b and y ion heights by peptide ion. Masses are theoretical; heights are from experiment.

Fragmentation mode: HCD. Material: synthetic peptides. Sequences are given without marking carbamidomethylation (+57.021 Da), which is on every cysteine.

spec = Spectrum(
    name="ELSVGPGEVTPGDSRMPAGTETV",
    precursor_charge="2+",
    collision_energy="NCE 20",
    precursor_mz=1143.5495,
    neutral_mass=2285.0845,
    msms={219.134: (0.02, "y2"), 243.134: (0.02, "b2"), 330.166: (0.04, "b3"), 348.177: (0.01, "y3"), 429.234: (0.04, "b4"), 486.256: (0.05, "b5"), 506.246: (0.06, "y5"), 640.330: (0.04, "b7"), 674.336: (0.30, "y7"), 769.373: (0.10, "b8"), 805.376: (0.08, "y8"), 868.441: (0.23, "b9"), 890.930: (0.03, "b18^2"), 900.925: (0.47, "y18^2"), 919.441: (0.02, "b19^2"), 929.436: (0.95, "y19^2"), 961.477: (0.06, "y9"), 969.489: (0.44, "b10"), 969.965: (0.10, "b20^2"), 978.970: (0.31, "y20^2"), 1022.486: (0.44, "y21^2"), 1034.486: (0.19, "b21^2"), 1048.509: (0.19, "y10"), 1079.028: (0.02, "y22^2"), 1085.010: (0.21, "b22^2"), 1123.563: (0.01, "b12"), 1163.536: (0.02, "y11"), 1220.558: (0.03, "y12"), 1238.590: (0.07, "b13"), 1317.610: (1.00, "y13"), 1325.622: (0.01, "b14"), 1418.658: (0.45, "y14"), 1481.723: (0.03, "b15"), 1517.726: (0.16, "y15"), 1612.764: (0.13, "b16"), 1646.769: (0.02, "y16"), 1703.791: (0.01, "y17"), 1780.853: (0.04, "b18"), 1800.843: (0.10, "y18"), 1857.865: (0.13, "y19")}
)

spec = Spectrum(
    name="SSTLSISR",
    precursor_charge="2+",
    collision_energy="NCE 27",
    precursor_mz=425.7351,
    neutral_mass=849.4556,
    msms={175.071: (0.14, "b2"), 175.119: (0.04, "y1"), 262.151: (0.08, "y2"), 276.119: (0.07, "b3"), 288.179: (0.03, "y5^2"), 338.703: (0.02, "y6^2"), 375.235: (0.14, "y3"), 389.203: (0.01, "b4"), 462.267: (1.00, "y4"), 476.235: (0.01, "b5"), 575.351: (0.48, "y5"), 676.399: (0.47, "y6"), 763.431: (0.04, "y7")}
)

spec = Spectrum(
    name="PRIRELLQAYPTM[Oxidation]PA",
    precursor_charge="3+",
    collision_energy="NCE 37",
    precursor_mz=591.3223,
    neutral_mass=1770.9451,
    msms={187.108: (1.00, "y2"), 254.161: (0.02, "b2"), 326.698: (0.02, "b5^2"), 334.143: (0.02, "y3"), 439.782: (0.03, "b7^2"), 503.811: (0.16, "b8^2"), 523.346: (0.02, "b4"), 539.330: (0.37, "b9^2"), 620.862: (0.54, "b10^2"), 652.389: (0.01, "b5"), 669.388: (0.11, "b11^2"), 719.912: (0.23, "b12^2"), 793.430: (0.04, "b13^2"), 1077.653: (0.02, "b9"), 1240.716: (0.03, "b10")}
)

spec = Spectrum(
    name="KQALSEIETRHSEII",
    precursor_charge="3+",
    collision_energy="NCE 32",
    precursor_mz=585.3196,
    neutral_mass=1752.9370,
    msms={110.071: (0.08, "imm H"), 132.102: (0.40, "y1"), 245.186: (0.30, "y2"), 257.161: (0.09, "b2"), 328.198: (0.06, "b3"), 329.182: (0.01, "b6^2"), 428.238: (0.02, "y7^2"), 441.282: (0.07, "b4"), 492.759: (0.01, "y8^2"), 528.314: (0.04, "b5"), 549.301: (0.04, "y9^2"), 578.820: (0.07, "b10^2"), 598.320: (0.02, "y5"), 613.822: (0.03, "y10^2"), 647.349: (0.12, "b11^2"), 657.357: (0.22, "b6"), 690.865: (0.10, "b12^2"), 713.880: (0.03, "y12^2"), 749.399: (0.12, "y13^2"), 754.421: (0.03, "y6"), 755.386: (1.00, "b13^2"), 770.441: (0.05, "b7"), 811.928: (0.16, "b14^2"), 813.428: (0.08, "y14^2"), 855.468: (0.08, "y7"), 899.483: (0.02, "b8"), 984.511: (0.08, "y8"), 1097.595: (0.04, "y9"), 1156.632: (0.01, "b10"), 1226.638: (0.02, "y10"), 1313.670: (0.02, "y11")}
)

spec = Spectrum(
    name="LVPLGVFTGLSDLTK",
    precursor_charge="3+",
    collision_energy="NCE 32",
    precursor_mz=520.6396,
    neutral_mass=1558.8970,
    msms={147.113: (0.24, "y1"), 213.160: (1.00, "b2"), 248.160: (0.10, "y2"), 310.213: (0.11, "b3"), 361.245: (0.08, "y3"), 476.271: (0.10, "y4"), 480.318: (0.40, "b5"), 563.304: (0.62, "y5"), 579.386: (0.31, "b6"), 674.380: (0.36, "y13^2"), 676.388: (0.18, "y6"), 726.455: (0.08, "b7"), 733.409: (0.53, "y7"), 834.457: (0.26, "y8"), 884.524: (0.08, "b9"), 981.525: (0.17, "y9"), 1137.615: (0.23, "y11")}
)

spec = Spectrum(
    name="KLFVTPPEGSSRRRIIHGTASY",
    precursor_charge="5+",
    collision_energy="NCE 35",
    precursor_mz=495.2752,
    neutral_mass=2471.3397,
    msms={182.081: (1.00, "y1"), 242.186: (0.07, "b2"), 269.113: (0.13, "y2"), 389.255: (0.07, "b3"), 488.323: (0.17, "b4"), 509.277: (0.02, "y9^2"), 520.950: (0.01, "y14^3"), 589.371: (0.07, "b5"), 596.315: (0.26, "y16^3"), 628.666: (0.24, "y17^3"), 662.349: (0.02, "y18^3"), 735.419: (0.02, "b20^3"), 764.429: (0.04, "b21^3"), 780.921: (0.03, "y14^2"), 893.969: (0.09, "y16^2")}
)

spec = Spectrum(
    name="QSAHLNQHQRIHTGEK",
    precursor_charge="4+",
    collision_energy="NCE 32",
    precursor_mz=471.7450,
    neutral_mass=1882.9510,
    msms={147.113: (0.78, "y1"), 216.098: (0.06, "b2"), 276.155: (0.03, "y2"), 333.177: (0.30, "y3"), 369.200: (0.29, "y9^3"), 420.738: (0.13, "y7^2"), 434.225: (0.57, "y4"), 449.901: (0.19, "y11^3"), 458.723: (0.76, "b8^2"), 484.767: (0.93, "y8^2"), 487.595: (0.67, "y12^3"), 533.282: (1.00, "y13^3"), 537.278: (0.16, "b5"), 553.297: (0.92, "y9^2"), 556.961: (0.41, "y14^3"), 571.283: (0.22, "y5"), 579.956: (0.46, "b15^3"), 585.971: (0.66, "y15^3"), 617.326: (0.46, "y10^2"), 651.321: (0.25, "b6"), 657.345: (0.07, "b11^2"), 674.347: (0.91, "y11^2"), 684.367: (0.07, "y6"), 730.889: (0.72, "y12^2"), 799.419: (0.07, "y13^2"), 968.527: (0.05, "y8")}
)

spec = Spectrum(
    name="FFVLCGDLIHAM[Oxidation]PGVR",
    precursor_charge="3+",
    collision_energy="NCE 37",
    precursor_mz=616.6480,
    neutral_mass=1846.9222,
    msms={175.119: (0.16, "y1"), 295.144: (1.00, "b2"), 331.209: (0.02, "y3"), 392.200: (0.23, "y7^2"), 394.213: (0.16, "b3"), 428.262: (0.37, "y4"), 448.742: (0.04, "y8^2"), 505.284: (0.03, "y9^2"), 562.798: (0.02, "y10^2"), 575.297: (0.10, "y5"), 591.308: (0.10, "y11^2"), 646.334: (0.30, "y6"), 671.324: (0.29, "y12^2"), 727.866: (0.14, "y13^2"), 777.400: (0.05, "y14^2"), 783.393: (0.50, "y7"), 896.477: (0.15, "y8"), 1009.561: (0.03, "y9"), 1124.588: (0.02, "y10"), 1181.609: (0.09, "y11"), 1341.640: (0.03, "y12")}
)

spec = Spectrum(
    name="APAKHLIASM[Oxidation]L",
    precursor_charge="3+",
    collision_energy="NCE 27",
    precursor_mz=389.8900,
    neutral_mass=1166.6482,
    msms={132.102: (0.59, "y1"), 169.097: (0.25, "b2"), 240.134: (0.07, "b3"), 253.148: (0.04, "b5^2"), 279.137: (0.04, "y2"), 309.690: (0.08, "b6^2"), 366.232: (0.19, "b7^2"), 368.229: (0.06, "b4"), 401.750: (0.25, "b8^2"), 445.266: (1.00, "b9^2"), 505.288: (0.10, "b5"), 518.784: (0.20, "b10^2"), 618.372: (0.15, "b6"), 731.456: (0.11, "b7"), 802.493: (0.05, "b8")}
)

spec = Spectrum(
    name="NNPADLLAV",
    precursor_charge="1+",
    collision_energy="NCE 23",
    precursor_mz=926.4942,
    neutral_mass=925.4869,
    msms={229.093: (0.08, "b2"), 512.210: (0.32, "b5"), 625.294: (0.79, "b6"), 698.408: (0.34, "y7"), 738.378: (1.00, "b7"), 809.415: (0.88, "b8")}
)

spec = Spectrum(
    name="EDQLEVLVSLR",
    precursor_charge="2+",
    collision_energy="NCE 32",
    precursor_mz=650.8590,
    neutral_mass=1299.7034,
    msms={175.119: (0.13, "y1"), 245.077: (0.05, "b2"), 288.203: (0.06, "y2"), 373.135: (0.37, "b3"), 375.235: (0.48, "y3"), 474.303: (0.43, "y4"), 486.219: (0.10, "b4"), 587.388: (0.78, "y5"), 615.262: (0.05, "b5"), 686.456: (0.80, "y6"), 714.330: (0.04, "b6"), 815.499: (1.00, "y7"), 827.415: (0.02, "b7"), 928.583: (0.44, "y8"), 1056.641: (0.05, "y9"), 1171.668: (0.01, "y10")}
)

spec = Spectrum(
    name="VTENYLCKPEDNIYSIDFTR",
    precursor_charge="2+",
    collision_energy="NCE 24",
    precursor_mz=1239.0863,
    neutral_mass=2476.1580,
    msms={175.119: (0.07, "y1"), 276.167: (0.04, "y2"), 423.235: (0.36, "y3"), 538.262: (0.15, "y4"), 607.272: (0.13, "b5"), 651.346: (0.06, "y5"), 720.356: (0.14, "b6"), 738.378: (0.14, "y6"), 880.387: (0.13, "b7"), 901.441: (0.09, "y7"), 935.954: (0.05, "y15^2"), 1008.482: (0.31, "b8"), 1014.525: (0.04, "y8"), 1017.485: (0.10, "y16^2"), 1074.507: (0.21, "y17^2"), 1128.568: (0.33, "y9"), 1139.028: (0.13, "y18^2"), 1234.577: (0.14, "b10"), 1243.595: (0.08, "y10"), 1349.604: (0.29, "b11"), 1469.691: (1.00, "y12"), 1576.731: (0.04, "b13"), 1597.786: (0.18, "y13"), 1757.816: (0.16, "y14"), 1870.900: (0.07, "y15"), 1939.911: (0.04, "b16")}
)

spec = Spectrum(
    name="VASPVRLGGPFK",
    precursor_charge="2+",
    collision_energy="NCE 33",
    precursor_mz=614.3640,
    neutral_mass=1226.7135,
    msms={147.113: (0.36, "y1"), 171.113: (0.56, "b2"), 258.145: (0.21, "b3"), 294.181: (0.05, "y2"), 355.198: (0.02, "b4"), 391.234: (0.09, "y3"), 448.255: (0.07, "y4"), 454.266: (0.02, "b5"), 485.795: (0.75, "y9^2"), 505.277: (0.08, "y5"), 529.311: (1.00, "y10^2"), 564.830: (0.43, "y11^2"), 610.367: (0.08, "b6"), 618.361: (0.07, "y6"), 723.451: (0.02, "b7"), 774.462: (0.07, "y7"), 780.473: (0.08, "b8"), 837.494: (0.32, "b9"), 873.531: (0.09, "y8"), 934.547: (0.02, "b10"), 970.583: (0.64, "y9"), 1057.615: (0.52, "y10"), 1081.615: (0.21, "b11"), 1128.652: (0.28, "y11")}
)